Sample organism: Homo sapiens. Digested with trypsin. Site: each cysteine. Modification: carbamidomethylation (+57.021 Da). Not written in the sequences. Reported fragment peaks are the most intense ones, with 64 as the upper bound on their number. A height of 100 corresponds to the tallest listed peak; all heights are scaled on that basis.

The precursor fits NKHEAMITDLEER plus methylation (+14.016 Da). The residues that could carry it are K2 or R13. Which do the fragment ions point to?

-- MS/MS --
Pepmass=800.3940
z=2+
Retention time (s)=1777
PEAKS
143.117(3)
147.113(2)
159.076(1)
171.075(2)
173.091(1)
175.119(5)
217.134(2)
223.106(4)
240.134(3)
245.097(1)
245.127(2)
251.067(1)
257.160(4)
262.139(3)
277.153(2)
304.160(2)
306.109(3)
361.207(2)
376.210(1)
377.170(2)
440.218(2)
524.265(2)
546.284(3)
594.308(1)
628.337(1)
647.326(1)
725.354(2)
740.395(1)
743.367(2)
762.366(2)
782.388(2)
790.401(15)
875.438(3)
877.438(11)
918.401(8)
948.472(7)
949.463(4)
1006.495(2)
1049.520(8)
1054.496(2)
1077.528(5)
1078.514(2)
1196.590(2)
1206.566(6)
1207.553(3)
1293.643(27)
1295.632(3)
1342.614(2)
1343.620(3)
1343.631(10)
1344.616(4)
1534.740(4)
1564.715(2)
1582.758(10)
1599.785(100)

Putting the modification on K2 matches y9 at 1077.528, y10 at 1206.566 and y11 at 1343.631; putting it on R13 does not. Result: site K2, NK[+14.0157]HEAMITDLEER.

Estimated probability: 90%
Matched peaks:
1599.785 prec
1343.631 y11
1206.566 y10
1077.528 y9
175.119 y1
257.160 b2
546.284 y4
240.134 b2-NH3
875.438 y7
304.160 y2
1006.495 y8
762.366 y6
725.354 b6
743.367 y12++
1054.496 b9
376.210 b3-H2O
594.308 b5